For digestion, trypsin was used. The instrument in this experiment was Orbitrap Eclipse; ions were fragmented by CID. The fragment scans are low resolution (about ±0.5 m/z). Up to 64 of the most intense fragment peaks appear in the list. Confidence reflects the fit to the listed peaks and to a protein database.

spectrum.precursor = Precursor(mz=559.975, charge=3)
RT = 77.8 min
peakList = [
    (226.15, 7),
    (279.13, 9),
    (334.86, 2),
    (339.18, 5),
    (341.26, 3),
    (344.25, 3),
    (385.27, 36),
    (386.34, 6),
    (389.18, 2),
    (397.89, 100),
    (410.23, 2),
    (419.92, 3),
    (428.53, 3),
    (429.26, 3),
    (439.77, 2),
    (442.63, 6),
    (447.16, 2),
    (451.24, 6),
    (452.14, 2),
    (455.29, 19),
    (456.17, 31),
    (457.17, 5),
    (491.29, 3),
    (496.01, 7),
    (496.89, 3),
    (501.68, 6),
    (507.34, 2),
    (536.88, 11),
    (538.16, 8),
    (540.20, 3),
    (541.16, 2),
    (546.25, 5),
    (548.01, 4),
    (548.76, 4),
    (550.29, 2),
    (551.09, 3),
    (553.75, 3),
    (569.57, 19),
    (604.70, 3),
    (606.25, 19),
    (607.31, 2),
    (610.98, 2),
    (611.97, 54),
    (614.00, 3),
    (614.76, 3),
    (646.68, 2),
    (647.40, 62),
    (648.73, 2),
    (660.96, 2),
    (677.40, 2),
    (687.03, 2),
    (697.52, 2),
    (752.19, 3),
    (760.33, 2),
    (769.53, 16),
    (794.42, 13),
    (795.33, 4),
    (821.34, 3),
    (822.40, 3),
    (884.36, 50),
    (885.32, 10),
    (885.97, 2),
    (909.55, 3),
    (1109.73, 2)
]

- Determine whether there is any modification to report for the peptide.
  Yes, this peptide carries a TMTpro tag on the N-terminus.

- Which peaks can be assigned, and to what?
  y3 385.27, y3 M+1 386.34, y7(2+) 397.89, y8(2+) 455.29, y4 456.17, y4 M+1 457.17, b2 507.34, y9(2+) 536.88, y5 569.57, b3 606.25, b3 M+1 607.31, b8(2+) 611.97, b9(2+) 647.40, y6 697.52, b4 769.53, y7 794.42, y7 M+1 795.33, b5 884.36, b5 M+1 885.32, y8 909.55

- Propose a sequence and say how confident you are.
  (+304.21)-DSVYDPQLAPLR [high]